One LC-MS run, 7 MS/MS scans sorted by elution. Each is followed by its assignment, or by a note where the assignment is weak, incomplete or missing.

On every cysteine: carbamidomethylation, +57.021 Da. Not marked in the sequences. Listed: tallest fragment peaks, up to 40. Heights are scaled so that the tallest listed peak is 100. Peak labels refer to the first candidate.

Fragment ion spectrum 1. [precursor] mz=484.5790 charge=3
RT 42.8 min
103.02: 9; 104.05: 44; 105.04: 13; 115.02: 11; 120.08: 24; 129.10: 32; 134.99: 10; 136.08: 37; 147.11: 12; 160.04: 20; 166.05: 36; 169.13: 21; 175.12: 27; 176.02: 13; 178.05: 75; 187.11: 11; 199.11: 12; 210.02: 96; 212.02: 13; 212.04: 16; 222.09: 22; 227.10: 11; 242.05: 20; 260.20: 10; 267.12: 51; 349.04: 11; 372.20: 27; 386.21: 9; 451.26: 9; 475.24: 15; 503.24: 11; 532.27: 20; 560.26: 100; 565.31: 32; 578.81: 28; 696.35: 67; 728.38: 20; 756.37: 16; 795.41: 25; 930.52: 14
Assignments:
* 104.05 = imm M
* 136.08 = imm Y
* 175.12 = y1+
* 372.20 = b4+
* 451.26 = y3+
* 475.24 = a5+
* 503.24 = b5+
* 532.27 = a6+
* 560.26 = b6+
* 565.31 = y4+
* 696.35 = y5+
* 728.38 = a8+
* 756.37 = b8+
* 795.41 = y6+
Candidates:
  RGSAMGPVMNYLR, probability 99%
Theoretical neutral mass: 1450.7173 Da
Bond coverage: 8 of 12
Protein's organism: Arabidopsis thaliana

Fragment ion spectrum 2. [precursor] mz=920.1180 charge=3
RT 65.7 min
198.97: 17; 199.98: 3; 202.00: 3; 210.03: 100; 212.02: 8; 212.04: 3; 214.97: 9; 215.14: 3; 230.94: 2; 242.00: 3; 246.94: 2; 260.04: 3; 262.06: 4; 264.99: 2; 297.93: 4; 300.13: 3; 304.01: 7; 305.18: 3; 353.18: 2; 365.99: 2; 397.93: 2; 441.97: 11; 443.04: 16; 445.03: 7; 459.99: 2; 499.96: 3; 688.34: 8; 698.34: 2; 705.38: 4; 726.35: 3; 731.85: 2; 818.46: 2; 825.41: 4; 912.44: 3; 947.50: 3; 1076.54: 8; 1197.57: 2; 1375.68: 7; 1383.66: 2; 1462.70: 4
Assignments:
* 215.14 = a2+
* 305.18 = y3+
* 353.18 = b3-H2O+
* 688.34 = y12++
* 705.38 = y7+
* 731.85 = y13++
* 818.46 = y8+
* 947.50 = y9+
* 1076.54 = y10+
* 1197.57 = b11+
* 1375.68 = y12+
* 1383.66 = b13+
* 1462.70 = y13+
Candidates:
  ELQTPAKENGEVSPW(ox)EELSEALSAK, probability 35%

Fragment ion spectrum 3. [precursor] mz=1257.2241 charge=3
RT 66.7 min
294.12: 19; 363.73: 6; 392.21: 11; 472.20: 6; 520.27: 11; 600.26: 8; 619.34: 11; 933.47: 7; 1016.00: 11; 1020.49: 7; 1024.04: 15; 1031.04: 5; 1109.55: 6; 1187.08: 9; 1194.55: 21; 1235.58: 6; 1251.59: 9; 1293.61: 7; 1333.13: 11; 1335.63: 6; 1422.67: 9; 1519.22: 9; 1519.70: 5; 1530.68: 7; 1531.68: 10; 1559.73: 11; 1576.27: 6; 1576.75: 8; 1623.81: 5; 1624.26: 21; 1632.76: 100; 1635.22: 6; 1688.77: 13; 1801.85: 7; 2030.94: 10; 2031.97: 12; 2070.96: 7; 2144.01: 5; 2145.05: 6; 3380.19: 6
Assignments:
* 1194.55 = y11+
* 1251.59 = y12+
* 1530.68 = y30++
* 1688.77 = b34++
Candidates:
  QSSSYGPHGYGSGRSSSRGPYESGSGHSSGLGHQESR selected as M+3, probability 55%

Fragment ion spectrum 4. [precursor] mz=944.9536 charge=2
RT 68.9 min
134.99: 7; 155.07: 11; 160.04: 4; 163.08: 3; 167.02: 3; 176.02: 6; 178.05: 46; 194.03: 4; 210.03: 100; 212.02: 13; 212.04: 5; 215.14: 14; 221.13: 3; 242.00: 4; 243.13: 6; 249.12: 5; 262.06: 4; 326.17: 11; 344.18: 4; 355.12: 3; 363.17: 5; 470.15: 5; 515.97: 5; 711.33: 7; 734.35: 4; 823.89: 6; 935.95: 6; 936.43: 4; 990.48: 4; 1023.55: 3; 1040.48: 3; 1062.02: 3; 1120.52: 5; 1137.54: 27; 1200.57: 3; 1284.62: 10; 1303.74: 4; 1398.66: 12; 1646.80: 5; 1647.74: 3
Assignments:
* 215.14 = a2+
* 243.13 = b2+
* 326.17 = b3-H2O+
* 344.18 = b3+
* 355.12 = y3+
* 363.17 = int. TFN
* 470.15 = y4+
* 711.33 = y6+
* 734.35 = b6-H2O+
* 823.89 = y14++
* 935.95 = parent-H2O++
* 936.43 = parent-NH3++
* 1040.48 = y9+
* 1120.52 = y10-NH3+
* 1137.54 = y10+
* 1284.62 = y11+
* 1398.66 = y12+
Candidates:
  EITFNFPTIDKLDGQE + a sodium ion in place of a proton (+21.982 Da) (site open), probability 90%
Protein's organism: Arabidopsis thaliana

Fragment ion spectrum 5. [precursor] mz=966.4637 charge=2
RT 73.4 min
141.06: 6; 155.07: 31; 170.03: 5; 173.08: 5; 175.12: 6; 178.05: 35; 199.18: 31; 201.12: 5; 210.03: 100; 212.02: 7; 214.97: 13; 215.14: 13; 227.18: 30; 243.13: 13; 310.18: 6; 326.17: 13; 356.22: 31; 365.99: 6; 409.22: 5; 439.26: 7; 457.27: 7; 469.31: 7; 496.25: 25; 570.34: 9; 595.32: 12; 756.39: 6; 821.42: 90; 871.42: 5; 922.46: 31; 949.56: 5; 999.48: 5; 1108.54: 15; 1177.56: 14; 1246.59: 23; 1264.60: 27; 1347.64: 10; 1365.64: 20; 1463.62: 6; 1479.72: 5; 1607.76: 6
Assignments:
* 175.12 = y1+
* 199.18 = a2+
* 215.14 = int. LT
* 227.18 = b2+
* 243.13 = int. IE
* 326.17 = int. PEV
* 356.22 = b3+
* 409.22 = y3+
* 457.27 = int. IELT
* 469.31 = b4+
* 496.25 = y4+
* 570.34 = b5+
* 595.32 = y5+
* 821.42 = y7+
* 922.46 = y8+
* 1108.54 = y9+
* 1177.56 = y10-H3PO4+
* 1264.60 = y11-H3PO4+
* 1365.64 = y12-H3PO4+
* 1463.62 = y12+
* 1607.76 = y14-H3PO4+
Candidates:
  LIELTSS(ph)WTPEVSSFR, probability 95%
Theoretical neutral mass: 1930.9078 Da
Bond coverage: 11 of 15
Protein's organism: Arabidopsis thaliana

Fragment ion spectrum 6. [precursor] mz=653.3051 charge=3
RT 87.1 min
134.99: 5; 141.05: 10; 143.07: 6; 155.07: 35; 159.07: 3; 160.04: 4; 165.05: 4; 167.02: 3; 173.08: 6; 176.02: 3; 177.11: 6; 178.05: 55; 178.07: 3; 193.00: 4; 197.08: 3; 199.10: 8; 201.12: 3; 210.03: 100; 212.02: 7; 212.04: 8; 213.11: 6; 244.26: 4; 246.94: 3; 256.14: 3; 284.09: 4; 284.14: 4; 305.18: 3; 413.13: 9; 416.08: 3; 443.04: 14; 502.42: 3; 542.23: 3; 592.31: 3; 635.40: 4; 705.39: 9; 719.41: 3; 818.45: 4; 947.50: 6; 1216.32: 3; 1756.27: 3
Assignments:
* 201.12 = y2-NH3+
* 284.09 = b3+
* 305.18 = y3+
* 413.13 = b4+
* 705.39 = y7+
* 818.45 = y8+
* 947.50 = y9+
Candidates:
  EN(-nh3)GEVSPWEELSEALSAK, probability 40%

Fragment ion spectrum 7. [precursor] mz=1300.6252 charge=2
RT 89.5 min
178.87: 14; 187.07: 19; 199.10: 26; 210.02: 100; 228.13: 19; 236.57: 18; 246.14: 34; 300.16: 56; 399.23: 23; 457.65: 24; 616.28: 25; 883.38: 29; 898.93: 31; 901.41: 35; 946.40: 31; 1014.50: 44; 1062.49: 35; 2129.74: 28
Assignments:
* 187.07 = b2+
* 228.13 = y2-H2O+
* 246.14 = y2+
* 300.16 = b3+
* 399.23 = b4+
* 901.41 = b9+
* 1014.50 = b10+
Candidates:
  GELVGGCDILTSM(ox)YENGELANILN selected as M+2, probability 60%
  GELVGGCDILTSM(ox)YEN(deam)GELANILN selected as M+1, probability 20%
  GELVGGCDILTSM(ox)YENGELAN(deam)ILN selected as M+1, probability 5%
The extra dalton could be deamidation or an isotope peak.

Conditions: Sample: Arabidopsis thaliana. Immunoprecipitation-mass spectrometry was used to find proteins that interact with coilin in Arabidopsis. Transgenic seedlings expressing epitope-tagged coilin (coilin-FLAG, FLAG-coilin or coilin-mRed) were used as bait, with anti-FLAG or RFP-trap pull-downs. Peptides were produced with trypsin as the protease. Fragment spectra were generated by HCD and measured on Q Exactive.